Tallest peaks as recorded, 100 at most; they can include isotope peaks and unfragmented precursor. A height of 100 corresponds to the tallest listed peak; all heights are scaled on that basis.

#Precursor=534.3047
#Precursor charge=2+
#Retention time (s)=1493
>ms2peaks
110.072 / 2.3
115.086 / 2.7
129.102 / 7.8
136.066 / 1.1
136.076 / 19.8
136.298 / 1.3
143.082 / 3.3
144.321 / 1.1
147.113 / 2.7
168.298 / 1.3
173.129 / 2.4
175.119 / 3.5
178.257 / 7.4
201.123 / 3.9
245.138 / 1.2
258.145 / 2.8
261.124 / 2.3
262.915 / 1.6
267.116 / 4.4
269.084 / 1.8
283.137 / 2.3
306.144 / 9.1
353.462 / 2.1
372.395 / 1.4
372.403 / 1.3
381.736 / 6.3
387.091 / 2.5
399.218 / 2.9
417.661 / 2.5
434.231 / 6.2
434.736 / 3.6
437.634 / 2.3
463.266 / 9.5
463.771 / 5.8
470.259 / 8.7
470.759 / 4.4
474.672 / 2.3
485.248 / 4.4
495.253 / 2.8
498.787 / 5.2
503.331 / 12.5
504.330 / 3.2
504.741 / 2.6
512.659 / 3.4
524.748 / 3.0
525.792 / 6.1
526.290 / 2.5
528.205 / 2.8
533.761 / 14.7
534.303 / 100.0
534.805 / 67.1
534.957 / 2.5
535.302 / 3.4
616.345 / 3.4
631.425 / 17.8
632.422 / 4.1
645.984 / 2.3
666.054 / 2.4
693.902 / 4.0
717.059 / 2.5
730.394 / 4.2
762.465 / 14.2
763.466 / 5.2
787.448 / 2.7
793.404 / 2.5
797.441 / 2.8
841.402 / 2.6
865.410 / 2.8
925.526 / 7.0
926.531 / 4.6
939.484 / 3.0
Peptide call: AAYMKSLRK - near certain, 99%
Calculated mass: 1066.5957 Da; Mass error: -0.8 ppm; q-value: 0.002; Protein match: Protein phosphatase 1 regulatory subunit 21 (PPP1R21, Q6ZMI0); Residues the ladder does not order: S6-R8
Peaks accounted for: a2 at 115.086, y1-H2O at 129.102, immonium Y at 136.076, b2 at 143.082, y1 at 147.113, int SL-CO at 173.129, int SL at 201.123, b3 at 306.144, y6 2+ at 381.736, y7 2+ at 463.266, y7 2+ 13C at 463.771, y8 2+ at 498.787, y4 at 503.331, y4 13C at 504.330, precursor-NH3 2+ at 525.792, precursor-NH3 2+ 13C at 526.290, precursor 2+ at 534.303, precursor 2+ 13C at 534.805, precursor 2+ 13C2 at 535.302, y5 at 631.425, y6 at 762.465, y6 13C at 763.466, y7 at 925.526, y7 13C at 926.531

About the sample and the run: The sample originates from Homo sapiens. Sample conditions: clinical group: acute myeloid leukemia; extract: HLA-bound peptides (immunoprecipitation). No enzymatic digestion preceded the measurement of these peptides. Acquired with HCD fragmentation.